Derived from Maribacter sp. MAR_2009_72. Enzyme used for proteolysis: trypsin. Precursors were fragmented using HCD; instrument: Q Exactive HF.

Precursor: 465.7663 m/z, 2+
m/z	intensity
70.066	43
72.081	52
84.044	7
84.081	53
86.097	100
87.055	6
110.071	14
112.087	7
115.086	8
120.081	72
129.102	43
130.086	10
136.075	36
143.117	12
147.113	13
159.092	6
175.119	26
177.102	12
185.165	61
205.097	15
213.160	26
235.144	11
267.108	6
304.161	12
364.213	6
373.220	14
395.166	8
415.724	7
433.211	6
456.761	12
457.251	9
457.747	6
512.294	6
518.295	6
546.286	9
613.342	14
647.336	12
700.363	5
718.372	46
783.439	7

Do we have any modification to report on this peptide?
None to report.

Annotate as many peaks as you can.
y1 +R = 175.119; y2 +E = 304.161; y4 +LE = 546.286; y5 +T = 647.336; y6 +A = 718.372; b2 +VL = 213.160; y6-H2O = 700.363; a2 = 185.165; p-H2O++ = 456.761; p-NH3++ = 457.251; Imm-V = 72.081; Imm-E-H2O = 84.044; Imm-L/I = 86.097; Imm-R-NH3 = 112.087

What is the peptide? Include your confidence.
{"VLATLEER": "99%"}

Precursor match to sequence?
The m/z calculates to 465.7664, so the error is -0.2 ppm.

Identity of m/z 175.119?
The m/z 175.119 peak is y1, meaning the last residue (R), charge 1+.

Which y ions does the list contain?
y1, y2, y4, y5 and y6.

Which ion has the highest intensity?
The peak at m/z 86.097 is the ion Imm-L/I, which here means the immonium ion of leucine or isoleucine.